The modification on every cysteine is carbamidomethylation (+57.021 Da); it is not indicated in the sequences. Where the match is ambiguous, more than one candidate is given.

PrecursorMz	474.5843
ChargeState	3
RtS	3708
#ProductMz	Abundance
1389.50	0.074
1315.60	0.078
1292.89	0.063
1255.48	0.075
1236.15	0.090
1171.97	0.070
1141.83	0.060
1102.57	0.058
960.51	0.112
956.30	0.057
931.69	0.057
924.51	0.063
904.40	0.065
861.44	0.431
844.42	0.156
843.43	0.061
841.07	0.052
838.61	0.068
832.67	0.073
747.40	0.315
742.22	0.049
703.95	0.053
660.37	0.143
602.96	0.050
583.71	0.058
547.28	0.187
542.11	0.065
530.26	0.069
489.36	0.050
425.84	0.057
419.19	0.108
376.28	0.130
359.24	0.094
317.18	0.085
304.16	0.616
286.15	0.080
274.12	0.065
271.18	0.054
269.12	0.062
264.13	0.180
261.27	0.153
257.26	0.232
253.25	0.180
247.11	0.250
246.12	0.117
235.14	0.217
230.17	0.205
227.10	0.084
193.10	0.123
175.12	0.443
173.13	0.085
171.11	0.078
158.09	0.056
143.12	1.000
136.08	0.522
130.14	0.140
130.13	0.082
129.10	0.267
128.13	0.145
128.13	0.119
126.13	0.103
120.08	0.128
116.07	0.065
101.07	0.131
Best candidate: GLQYVNSLKDER (0.99)
Mods: none; Formula: C61H100N18O21; Mass error: +0.0 ppm; Share of listed intensity explained: 49%; Bonds covered: 9 of 11; Order not shown by the fragments: G1-L2, Q3-Y4
Ion assignments:
- 143.12: a2
- 304.16: y2
- 136.08: Y immonium
- 175.12: y1
- 861.44: y7
- 747.40: y6
- 547.28: y4
- 844.42: y7-NH3
- 660.37: y5
- 101.07: Q immonium
- 960.51: y8
- 419.19: y3
- 286.15: y2-H2O
- 171.11: b2
- 530.26: y4-NH3
- 843.43: y7-H2O
- 158.09: y1-NH3
- 271.18: a3

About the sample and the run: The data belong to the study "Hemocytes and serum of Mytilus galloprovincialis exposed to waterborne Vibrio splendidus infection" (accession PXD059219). Sample: Mytilus galloprovincialis. The sample: run type: fraction series; material: hemocytes; tmt mix: 5 control and 5 Vibrio splendidus infected pools; fraction: high pH fraction 2. Protein digestion was performed with trypsin. The mass spectrometer used for acquisition was LTQ Orbitrap Elite.